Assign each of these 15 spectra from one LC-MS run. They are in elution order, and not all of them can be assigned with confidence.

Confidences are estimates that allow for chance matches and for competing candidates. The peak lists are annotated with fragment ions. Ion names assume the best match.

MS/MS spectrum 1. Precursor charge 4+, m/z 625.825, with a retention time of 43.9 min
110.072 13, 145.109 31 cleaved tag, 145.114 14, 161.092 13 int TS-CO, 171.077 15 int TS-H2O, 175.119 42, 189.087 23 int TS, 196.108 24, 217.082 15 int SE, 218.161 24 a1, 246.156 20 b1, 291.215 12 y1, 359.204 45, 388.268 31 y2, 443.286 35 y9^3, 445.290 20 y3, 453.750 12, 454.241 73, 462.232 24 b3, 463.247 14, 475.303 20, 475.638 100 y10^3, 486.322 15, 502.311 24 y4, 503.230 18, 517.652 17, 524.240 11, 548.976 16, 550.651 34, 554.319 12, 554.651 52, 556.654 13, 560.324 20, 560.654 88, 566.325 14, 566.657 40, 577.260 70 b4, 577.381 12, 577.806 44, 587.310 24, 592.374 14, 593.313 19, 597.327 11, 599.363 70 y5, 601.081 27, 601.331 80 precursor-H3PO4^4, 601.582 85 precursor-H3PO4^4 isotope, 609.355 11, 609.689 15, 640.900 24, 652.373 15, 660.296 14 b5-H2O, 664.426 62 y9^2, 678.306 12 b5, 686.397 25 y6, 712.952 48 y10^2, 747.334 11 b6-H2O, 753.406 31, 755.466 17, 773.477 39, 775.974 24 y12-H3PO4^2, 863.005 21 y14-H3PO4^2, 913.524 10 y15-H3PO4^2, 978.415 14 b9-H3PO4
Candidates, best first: {"(itraq4)-TSEDTSSGS(ph)PPK(itraq4)K(itraq4)SPGGPK(itraq4)": "moderate", "(itraq4)-TSEDTSS(ph)GSPPK(itraq4)K(itraq4)SPGGPK(itraq4)": "very low", "(itraq4)-TSEDTS(ph)SGSPPK(itraq4)K(itraq4)SPGGPK(itraq4)": "very low"}
The fragments leave the site open.
Source protein: Apoptosis inhibitor 5 (Api5, O35841) | Residues: 456-474 | Measured neutral mass: 2499.271 Da

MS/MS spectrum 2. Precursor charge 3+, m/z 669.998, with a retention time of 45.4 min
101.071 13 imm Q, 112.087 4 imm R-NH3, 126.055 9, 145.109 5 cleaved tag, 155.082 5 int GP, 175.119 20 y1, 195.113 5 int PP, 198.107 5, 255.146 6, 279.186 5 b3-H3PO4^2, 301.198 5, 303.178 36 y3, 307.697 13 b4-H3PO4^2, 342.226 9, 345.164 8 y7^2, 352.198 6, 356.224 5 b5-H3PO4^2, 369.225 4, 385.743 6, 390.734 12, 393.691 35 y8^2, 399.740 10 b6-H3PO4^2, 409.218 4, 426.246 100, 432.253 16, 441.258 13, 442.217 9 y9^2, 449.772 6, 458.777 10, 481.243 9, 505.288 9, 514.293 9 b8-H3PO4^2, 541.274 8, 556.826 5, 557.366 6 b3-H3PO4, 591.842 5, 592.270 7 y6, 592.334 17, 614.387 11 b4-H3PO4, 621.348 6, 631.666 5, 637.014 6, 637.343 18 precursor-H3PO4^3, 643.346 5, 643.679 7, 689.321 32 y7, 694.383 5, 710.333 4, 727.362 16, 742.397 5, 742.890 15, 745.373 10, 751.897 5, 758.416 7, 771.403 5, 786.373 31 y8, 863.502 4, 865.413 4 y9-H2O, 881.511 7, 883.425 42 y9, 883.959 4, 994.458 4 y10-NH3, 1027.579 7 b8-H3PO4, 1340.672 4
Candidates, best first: {"(itraq4)-K(itraq4)AS(ph)GPSTQPPPSSDGAR": "very high"}
Source protein: Inactive phospholipid phosphatase 7 (Plpp7, Q91WB2) | Residues: 41-57 | Measured neutral mass: 2006.972 Da

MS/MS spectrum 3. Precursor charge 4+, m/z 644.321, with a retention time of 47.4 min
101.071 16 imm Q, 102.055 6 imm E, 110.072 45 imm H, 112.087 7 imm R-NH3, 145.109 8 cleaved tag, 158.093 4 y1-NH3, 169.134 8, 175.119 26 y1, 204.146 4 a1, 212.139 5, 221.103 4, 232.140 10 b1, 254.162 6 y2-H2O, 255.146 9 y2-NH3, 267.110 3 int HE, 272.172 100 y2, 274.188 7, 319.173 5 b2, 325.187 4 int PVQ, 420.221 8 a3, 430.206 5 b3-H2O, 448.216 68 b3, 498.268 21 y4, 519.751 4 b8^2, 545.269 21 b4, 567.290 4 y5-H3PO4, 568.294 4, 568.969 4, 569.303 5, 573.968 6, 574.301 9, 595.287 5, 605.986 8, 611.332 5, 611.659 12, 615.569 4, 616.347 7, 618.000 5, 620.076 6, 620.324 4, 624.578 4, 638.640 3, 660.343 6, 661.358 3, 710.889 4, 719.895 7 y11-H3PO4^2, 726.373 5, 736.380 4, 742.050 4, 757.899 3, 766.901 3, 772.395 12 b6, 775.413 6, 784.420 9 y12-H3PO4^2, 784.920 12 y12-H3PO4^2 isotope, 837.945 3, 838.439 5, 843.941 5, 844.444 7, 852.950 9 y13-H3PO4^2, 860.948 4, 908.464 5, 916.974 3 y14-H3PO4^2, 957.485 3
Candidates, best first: {"(itraq4)-SSEPVQHEENIRK(itraq4)SS(ph)PEPR": "high", "(itraq4)-SSEPVQHEENIRK(itraq4)S(ph)SPEPR": "very low"}
The fragments leave the site open.
Source protein: Tight junction protein 2 (Tjp2, Q9Z0U1) | Residues: 934-952 | Measured neutral mass: 2573.255 Da

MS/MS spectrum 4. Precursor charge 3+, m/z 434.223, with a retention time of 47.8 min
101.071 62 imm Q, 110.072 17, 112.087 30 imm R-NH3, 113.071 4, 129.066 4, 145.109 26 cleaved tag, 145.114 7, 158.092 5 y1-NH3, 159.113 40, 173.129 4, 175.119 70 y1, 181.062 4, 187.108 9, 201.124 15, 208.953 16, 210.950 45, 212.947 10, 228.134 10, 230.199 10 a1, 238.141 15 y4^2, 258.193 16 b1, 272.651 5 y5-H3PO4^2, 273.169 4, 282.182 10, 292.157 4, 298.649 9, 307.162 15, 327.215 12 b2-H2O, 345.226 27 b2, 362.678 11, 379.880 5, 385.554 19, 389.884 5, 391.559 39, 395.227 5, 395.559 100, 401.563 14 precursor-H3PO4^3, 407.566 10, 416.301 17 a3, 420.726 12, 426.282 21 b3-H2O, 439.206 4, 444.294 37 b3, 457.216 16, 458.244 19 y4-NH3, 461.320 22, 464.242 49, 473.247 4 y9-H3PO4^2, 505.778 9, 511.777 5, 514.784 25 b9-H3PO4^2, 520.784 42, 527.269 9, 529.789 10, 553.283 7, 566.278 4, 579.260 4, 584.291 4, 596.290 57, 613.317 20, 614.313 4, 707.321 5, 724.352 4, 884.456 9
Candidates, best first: {"(itraq4)-LSVQSS(ph)GSRR": "high", "(itraq4)-LSVQS(ph)SGSRR": "very low"}
The fragments leave the site open.
Source protein: Exocyst complex component 1 (Exoc1, Q8R3S6) | Residues: 477-486 | Measured neutral mass: 1299.647 Da

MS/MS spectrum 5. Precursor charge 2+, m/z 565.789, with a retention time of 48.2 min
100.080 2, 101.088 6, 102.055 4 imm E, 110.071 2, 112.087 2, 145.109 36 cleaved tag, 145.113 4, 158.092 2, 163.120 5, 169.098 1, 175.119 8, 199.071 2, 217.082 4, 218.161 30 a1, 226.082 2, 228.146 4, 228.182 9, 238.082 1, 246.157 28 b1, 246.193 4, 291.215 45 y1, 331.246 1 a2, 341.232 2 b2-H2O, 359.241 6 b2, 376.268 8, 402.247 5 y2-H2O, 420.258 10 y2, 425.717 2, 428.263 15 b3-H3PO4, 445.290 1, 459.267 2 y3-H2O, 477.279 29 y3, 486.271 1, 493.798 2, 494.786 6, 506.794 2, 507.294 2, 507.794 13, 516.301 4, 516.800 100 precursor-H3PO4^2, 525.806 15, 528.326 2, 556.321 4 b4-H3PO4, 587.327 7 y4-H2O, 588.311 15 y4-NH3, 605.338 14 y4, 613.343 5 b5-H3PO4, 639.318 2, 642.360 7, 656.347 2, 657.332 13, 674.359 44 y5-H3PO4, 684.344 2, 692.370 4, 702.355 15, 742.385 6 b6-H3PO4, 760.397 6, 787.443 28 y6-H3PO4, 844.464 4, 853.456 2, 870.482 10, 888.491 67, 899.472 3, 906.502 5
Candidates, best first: {"(itraq4)-TLS(ph)QGEK(itraq4)": "very high"}
Source protein: Pleckstrin homology domain-containing family A member 7 (Plekha7, Q3UIL6) | Residues: 1091-1097 | Measured neutral mass: 1129.563 Da

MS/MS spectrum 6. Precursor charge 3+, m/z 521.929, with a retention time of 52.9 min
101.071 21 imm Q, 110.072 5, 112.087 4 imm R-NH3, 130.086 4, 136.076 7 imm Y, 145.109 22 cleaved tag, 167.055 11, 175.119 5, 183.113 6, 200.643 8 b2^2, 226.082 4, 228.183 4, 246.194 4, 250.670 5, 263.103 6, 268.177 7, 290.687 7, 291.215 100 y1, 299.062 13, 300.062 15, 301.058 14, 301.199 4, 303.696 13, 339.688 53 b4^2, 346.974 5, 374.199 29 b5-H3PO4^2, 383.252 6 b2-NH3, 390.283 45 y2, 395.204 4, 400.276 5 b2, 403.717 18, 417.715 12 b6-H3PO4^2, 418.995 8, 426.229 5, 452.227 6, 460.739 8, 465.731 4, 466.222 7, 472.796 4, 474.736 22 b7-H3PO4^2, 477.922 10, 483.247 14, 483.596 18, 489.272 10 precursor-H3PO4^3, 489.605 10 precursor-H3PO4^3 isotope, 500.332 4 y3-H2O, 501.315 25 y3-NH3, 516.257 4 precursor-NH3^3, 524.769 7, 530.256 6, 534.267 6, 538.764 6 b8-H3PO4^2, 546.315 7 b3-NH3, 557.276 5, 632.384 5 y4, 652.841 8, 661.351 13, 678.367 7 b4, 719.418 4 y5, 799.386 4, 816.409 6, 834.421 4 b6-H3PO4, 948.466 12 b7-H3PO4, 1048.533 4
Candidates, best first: {"(itraq4)-VRYDS(ph)SNQVK(itraq4)": "very high"}
Source protein: Methyl-CpG-binding domain protein 3 (Mbd3, Q9Z2D8) | Residues: 81-90 | Measured neutral mass: 1562.765 Da

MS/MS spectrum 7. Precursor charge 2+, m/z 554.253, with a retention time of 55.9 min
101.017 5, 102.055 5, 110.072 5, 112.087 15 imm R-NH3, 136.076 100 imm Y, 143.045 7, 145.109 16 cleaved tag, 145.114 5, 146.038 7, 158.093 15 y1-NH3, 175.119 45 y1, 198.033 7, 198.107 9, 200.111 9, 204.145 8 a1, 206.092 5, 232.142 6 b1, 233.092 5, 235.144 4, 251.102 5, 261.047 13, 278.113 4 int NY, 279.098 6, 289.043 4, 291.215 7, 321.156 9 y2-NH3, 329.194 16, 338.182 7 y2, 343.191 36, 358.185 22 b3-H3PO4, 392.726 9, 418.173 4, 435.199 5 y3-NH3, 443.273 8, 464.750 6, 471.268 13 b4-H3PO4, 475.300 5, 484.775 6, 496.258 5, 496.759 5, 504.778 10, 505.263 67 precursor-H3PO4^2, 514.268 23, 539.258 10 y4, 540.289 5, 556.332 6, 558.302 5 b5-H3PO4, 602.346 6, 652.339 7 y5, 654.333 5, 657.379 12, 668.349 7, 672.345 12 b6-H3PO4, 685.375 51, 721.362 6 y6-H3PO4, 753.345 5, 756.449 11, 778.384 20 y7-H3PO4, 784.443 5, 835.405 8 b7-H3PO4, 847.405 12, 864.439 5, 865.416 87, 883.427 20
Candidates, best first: {"(itraq4)-SGS(ph)ISNYR": "very high"}
Source protein: 5'-AMP-activated protein kinase catalytic subunit alpha-1 (Prkaa1, Q5EG47) | Residues: 494-501 | Measured neutral mass: 1106.491 Da

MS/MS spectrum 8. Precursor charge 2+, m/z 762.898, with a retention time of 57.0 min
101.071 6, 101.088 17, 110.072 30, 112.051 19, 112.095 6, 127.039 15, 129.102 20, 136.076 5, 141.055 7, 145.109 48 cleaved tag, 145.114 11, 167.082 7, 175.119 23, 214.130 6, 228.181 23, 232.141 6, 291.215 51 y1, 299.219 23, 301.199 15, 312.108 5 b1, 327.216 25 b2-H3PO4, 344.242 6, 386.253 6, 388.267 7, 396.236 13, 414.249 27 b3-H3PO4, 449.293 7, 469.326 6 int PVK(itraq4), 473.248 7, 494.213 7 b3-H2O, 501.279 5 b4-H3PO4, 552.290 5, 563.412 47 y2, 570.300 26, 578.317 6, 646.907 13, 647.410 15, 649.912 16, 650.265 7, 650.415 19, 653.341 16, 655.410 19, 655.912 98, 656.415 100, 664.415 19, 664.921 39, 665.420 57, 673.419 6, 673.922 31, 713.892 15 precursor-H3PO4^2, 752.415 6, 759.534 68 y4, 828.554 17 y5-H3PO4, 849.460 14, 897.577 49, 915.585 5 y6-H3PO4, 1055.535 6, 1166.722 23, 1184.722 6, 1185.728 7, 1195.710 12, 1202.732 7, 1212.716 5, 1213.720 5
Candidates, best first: {"(itraq4)-S(ph)LSSS(ph)PVK(itraq4)K(itraq4)": "high", "(itraq4)-SLS(ph)SS(ph)PVK(itraq4)K(itraq4)": "very low"}
The fragments leave the site open.
Source protein: Cdc42 effector protein 4 (Cdc42ep4, Q9JM96) | Residues: 136-144 | Measured neutral mass: 1523.781 Da

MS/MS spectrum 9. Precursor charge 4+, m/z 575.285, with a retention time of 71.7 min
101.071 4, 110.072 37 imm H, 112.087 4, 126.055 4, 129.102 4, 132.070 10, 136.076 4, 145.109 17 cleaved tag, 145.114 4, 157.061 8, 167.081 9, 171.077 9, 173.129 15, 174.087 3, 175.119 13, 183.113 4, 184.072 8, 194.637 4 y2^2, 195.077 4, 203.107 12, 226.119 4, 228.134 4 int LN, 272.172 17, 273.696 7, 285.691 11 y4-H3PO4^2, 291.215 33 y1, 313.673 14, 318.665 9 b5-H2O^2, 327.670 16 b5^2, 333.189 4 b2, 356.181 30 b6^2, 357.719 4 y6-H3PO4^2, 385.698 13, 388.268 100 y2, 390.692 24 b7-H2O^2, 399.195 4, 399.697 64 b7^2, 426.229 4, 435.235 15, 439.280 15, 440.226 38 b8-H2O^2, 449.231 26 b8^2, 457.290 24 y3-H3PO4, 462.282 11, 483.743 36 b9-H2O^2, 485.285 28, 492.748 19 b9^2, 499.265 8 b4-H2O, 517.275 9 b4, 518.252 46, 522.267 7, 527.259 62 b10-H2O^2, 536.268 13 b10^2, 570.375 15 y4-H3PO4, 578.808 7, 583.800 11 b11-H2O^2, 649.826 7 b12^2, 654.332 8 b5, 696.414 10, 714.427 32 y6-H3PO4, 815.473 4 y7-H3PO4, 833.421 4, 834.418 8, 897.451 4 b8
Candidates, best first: {"(itraq4)-STPSHGSVSSLNSTGSLS(ph)PK(itraq4)": "very high"}
Source protein: Epidermal growth factor receptor substrate 15-like 1 (Eps15l1, Q60902) | Residues: 238-257 | Measured neutral mass: 2297.111 Da

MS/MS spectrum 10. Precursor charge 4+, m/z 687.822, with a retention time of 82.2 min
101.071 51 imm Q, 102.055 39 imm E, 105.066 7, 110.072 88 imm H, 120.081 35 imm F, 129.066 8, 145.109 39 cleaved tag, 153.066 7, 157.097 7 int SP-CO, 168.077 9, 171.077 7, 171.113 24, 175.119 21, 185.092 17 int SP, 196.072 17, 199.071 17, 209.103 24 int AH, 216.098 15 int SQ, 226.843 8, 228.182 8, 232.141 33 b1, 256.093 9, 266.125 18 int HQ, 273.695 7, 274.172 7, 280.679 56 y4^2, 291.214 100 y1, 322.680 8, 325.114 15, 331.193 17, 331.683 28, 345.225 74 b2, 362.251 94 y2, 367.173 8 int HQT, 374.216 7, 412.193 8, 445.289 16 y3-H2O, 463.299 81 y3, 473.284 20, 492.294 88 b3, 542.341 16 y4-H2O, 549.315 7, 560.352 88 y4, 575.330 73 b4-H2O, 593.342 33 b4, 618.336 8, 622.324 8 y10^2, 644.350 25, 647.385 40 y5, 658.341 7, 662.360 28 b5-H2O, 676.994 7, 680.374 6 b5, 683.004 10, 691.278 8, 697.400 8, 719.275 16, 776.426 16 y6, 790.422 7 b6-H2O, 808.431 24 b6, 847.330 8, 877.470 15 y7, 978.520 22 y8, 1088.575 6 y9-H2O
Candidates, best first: {"(itraq4)-SLFTSQSS(ph)GEGEAHQTTESPTAK(itraq4)": "low", "(itraq4)-SLFTSQS(ph)SGEGEAHQTTESPTAK(itraq4)": "low"}
The fragments leave the site open.
Source protein: Inactive tyrosine-protein kinase PEAK1 (Peak1, Q69Z38) | Residues: 818-840 | Measured neutral mass: 2747.259 Da

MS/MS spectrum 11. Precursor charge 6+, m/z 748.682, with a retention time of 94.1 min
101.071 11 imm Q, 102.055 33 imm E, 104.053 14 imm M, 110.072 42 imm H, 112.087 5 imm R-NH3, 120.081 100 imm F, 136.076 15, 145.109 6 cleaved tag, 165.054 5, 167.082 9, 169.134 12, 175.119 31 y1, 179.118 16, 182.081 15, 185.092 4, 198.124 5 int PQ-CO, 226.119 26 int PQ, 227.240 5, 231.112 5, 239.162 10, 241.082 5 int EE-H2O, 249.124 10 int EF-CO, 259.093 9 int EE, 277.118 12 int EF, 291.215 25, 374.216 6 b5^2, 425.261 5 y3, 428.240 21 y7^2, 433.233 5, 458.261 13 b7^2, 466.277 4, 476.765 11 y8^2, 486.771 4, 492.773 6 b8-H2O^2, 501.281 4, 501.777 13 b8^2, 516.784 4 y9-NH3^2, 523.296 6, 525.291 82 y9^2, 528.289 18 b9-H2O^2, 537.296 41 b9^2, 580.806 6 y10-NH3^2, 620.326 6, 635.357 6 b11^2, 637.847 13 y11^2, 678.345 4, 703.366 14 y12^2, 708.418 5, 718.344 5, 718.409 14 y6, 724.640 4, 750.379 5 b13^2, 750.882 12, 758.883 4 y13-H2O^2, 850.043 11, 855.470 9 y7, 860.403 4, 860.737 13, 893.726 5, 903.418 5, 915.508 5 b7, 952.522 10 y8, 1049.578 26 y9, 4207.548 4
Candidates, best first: {"(itraq4)-GSGEK(itraq4)PASAPVDDTESLHS(ph)QGEEEFEMPQPPHGHVLHR": "very low", "(itraq4)-GSGEK(itraq4)PASAPVDDTES(ph)LHSQGEEEFEMPQPPHGHVLHR": "very low", "(itraq4)-GSGEK(itraq4)PASAPVDDT(ph)ESLHSQGEEEFEMPQPPHGHVLHR": "very low"}
The fragments leave the site open.
Measured neutral mass: 4486.048 Da

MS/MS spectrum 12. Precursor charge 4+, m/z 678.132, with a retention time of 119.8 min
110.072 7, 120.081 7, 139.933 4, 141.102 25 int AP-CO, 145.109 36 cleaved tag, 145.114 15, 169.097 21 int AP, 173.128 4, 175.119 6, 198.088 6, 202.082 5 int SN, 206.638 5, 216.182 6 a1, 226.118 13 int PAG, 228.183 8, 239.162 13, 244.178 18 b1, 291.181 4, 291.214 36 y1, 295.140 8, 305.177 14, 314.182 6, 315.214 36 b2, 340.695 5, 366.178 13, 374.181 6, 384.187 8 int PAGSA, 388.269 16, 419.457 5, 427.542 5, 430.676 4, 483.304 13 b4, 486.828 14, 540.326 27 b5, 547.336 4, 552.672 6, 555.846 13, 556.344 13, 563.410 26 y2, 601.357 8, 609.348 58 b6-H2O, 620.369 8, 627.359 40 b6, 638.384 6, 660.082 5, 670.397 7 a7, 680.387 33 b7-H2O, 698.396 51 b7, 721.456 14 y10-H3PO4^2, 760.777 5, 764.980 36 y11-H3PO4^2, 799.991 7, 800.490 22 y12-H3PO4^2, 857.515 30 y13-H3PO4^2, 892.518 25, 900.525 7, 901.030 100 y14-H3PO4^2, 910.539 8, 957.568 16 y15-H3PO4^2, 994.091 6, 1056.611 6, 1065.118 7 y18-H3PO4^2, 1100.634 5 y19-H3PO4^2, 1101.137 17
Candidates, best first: {"(itraq4)-VAPAGSAISNASGERLS(ph)QLLK(itraq4)K(itraq4)": "high", "(itraq4)-VAPAGSAISNAS(ph)GERLSQLLK(itraq4)K(itraq4)": "very low"}
The fragments leave the site open.
Source protein: E3 ubiquitin-protein ligase MIB1 (Mib1, Q80SY4) | Residues: 400-421 | Measured neutral mass: 2708.499 Da

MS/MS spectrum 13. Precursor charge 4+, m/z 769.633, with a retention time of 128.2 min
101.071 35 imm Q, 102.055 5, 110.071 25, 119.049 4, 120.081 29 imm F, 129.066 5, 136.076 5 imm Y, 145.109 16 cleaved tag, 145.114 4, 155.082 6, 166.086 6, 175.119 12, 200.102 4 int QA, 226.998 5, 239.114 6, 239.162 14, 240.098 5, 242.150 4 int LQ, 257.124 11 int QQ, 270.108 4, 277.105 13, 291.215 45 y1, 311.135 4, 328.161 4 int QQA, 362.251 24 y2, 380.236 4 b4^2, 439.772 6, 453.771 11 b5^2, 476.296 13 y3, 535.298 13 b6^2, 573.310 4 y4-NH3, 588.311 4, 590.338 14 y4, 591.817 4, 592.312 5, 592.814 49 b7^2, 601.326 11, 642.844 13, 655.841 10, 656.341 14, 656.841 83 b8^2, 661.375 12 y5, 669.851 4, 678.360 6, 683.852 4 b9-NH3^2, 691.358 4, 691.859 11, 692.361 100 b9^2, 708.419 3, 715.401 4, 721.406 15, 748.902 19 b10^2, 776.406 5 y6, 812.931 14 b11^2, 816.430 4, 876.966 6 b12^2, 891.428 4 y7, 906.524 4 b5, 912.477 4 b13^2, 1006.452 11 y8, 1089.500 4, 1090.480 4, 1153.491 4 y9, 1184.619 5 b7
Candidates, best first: {"(itraq4)-DVK(itraq4)QFYDQALQQAVM(ox)DDDANNAK(itraq4)": "very high"}
Source protein: CD81 antigen (Cd81, P35762) | Residues: 122-144 | Measured neutral mass: 3074.503 Da

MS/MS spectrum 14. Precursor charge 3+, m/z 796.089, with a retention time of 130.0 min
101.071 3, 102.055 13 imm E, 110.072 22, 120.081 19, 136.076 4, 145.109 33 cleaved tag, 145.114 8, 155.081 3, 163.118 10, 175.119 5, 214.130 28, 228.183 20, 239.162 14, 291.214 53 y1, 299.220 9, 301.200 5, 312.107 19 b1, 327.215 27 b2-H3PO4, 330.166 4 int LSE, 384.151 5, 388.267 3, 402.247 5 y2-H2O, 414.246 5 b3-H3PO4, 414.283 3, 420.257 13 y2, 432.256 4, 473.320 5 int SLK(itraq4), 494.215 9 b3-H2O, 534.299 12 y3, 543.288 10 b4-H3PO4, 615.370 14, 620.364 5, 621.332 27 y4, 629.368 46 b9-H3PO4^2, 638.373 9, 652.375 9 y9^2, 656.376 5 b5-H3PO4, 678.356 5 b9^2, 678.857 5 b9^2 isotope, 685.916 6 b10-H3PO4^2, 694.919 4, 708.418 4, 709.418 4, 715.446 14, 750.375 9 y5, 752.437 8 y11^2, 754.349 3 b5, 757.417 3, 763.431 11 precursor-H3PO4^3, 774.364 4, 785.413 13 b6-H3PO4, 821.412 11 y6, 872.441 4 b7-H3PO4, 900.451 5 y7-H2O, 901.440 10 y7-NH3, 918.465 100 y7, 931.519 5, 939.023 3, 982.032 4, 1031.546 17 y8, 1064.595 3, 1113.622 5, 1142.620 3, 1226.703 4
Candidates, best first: {"(itraq4)-S(ph)LSELESLK(itraq4)LPAESNEK(itraq4)": "very high"}
Source protein: Oxysterol-binding protein 1 (Osbp, Q3B7Z2) | Residues: 236-252 | Measured neutral mass: 2385.245 Da

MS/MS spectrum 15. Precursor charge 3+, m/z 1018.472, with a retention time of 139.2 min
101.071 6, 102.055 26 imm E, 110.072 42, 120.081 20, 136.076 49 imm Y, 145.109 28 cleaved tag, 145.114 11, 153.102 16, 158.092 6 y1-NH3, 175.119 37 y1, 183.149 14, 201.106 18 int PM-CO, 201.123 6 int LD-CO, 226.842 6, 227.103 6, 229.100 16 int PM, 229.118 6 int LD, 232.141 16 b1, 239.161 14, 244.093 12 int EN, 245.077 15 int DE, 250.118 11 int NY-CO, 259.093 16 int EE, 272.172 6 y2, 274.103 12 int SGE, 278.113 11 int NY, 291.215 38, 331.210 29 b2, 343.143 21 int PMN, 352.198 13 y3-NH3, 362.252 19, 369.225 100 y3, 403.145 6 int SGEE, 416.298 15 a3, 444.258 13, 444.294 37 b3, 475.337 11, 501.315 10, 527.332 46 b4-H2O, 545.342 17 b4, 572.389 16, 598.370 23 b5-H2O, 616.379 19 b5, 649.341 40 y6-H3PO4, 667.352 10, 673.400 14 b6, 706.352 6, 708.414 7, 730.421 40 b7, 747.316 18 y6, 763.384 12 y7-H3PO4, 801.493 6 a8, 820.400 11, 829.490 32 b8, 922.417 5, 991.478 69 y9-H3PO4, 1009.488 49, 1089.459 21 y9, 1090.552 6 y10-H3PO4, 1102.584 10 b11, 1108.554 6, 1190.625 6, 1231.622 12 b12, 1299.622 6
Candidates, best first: {"(itraq4)-SVLTAGGVSGEELDENYVPMNPNS(ph)PPR": "very high"}
Source protein: GRB2-associated-binding protein 1 (Gab1, Q9QYY0) | Residues: 432-458 | Measured neutral mass: 3052.394 Da

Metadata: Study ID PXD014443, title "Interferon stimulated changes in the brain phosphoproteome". The sample is from Mus musculus. Recorded for this sample: material: primary astrocytes; extract: singly phosphorylated peptides; fraction: 2. Protein digestion was performed with trypsin. Which instrument? Q Exactive.